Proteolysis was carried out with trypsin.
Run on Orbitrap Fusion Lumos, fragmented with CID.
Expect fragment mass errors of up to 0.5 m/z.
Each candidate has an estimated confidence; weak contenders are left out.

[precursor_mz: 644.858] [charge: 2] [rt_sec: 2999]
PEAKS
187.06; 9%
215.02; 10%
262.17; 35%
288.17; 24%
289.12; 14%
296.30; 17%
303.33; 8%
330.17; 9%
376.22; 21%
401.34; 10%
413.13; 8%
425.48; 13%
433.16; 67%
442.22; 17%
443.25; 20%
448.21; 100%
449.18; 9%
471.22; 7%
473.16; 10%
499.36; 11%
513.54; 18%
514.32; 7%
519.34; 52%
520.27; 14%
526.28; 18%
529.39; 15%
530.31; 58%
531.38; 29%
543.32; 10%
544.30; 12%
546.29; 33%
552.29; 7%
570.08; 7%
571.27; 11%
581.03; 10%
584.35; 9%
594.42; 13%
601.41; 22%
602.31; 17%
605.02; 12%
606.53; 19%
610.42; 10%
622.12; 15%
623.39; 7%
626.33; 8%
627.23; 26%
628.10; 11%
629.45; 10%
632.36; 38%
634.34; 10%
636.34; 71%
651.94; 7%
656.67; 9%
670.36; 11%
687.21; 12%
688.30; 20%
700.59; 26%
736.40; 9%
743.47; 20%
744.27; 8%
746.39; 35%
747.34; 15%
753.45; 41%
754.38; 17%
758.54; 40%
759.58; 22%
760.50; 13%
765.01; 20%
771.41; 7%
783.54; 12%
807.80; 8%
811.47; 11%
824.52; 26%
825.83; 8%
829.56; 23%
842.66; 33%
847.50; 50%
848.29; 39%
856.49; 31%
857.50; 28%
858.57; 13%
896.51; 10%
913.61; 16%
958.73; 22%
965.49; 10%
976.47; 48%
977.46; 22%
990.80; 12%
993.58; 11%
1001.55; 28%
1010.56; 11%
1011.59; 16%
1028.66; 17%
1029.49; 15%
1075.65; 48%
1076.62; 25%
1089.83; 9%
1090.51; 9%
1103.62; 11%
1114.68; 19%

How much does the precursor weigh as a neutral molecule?
A neutral mass of 1287.701 Da follows from (m/z − 1.00728) × 2.

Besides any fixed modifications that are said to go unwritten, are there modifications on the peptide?
No.

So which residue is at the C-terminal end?
Arginine, symbol R.

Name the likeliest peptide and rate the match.
  SVTTAEVAEIIR, probability 0.99

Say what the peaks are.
{"parent-H2O^2": 636.34, "y4": 530.31, "y9 or b10": 1001.55, "b3 or y2": 288.17, "y7": 829.56, "y5": 601.41, "b7": 688.30, "b11": 1114.68, "b5-H2O": 442.22, "y7-H2O": 811.47, "b6-H2O": 571.27, "b7-H2O": 670.36, "y3": 401.34, "y5-NH3": 584.35, "b2": 187.06, "y10^2": 552.29}

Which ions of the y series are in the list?
y3, y4, y5, y7 and y10.

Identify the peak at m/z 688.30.
The peak at m/z 688.30 belongs to b7, i.e. the first 7 residues (SVTTAEV), charge 1+.

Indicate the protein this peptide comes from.
Inositol monophosphatase family protein (H641_00060, U1GP79), residues 2 to 13 (not unique: other genes encoding it, 1).

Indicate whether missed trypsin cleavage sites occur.
No.